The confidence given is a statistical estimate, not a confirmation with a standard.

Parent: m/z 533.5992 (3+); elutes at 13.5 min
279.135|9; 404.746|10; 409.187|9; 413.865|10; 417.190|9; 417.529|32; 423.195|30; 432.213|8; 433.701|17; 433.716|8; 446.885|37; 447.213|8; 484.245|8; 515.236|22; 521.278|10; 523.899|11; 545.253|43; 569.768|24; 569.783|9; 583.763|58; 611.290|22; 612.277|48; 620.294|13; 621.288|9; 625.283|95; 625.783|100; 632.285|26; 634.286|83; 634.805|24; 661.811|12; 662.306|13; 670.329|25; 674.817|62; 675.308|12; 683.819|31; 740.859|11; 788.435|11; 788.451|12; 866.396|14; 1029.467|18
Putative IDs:
  RAMADSPHYHTVLT [0.99]
Modifications: none | Molecular formula: C69H107N21O21S | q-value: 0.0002 | Source protein: Cystathionine beta-synthase (Cbs, Q91WT9) | Protein positions: 55-68 | Organism: Mus musculus | Neutral mass: 1597.776 Da
What each peak is: {"545.253": "b5", "632.285": "b6 +S", "866.396": "b8 +PH", "433.701": "b8^2", "1029.467": "b9 +Y", "515.236": "b9^2", "583.763": "b10^2 +H", "634.286": "b11^2 +T", "683.819": "b12^2 +V", "625.283": "b11-18^2", "625.783": "b11-17^2", "674.817": "b12-18^2", "675.308": "b12-17^2"}

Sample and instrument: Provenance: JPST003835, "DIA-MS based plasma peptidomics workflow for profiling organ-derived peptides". Source organism: Mus musculus. The sample: material: liver; extract: endogenous peptide extract. These are peptides measured without any protease digest. These spectra were measured on timsTOF HT.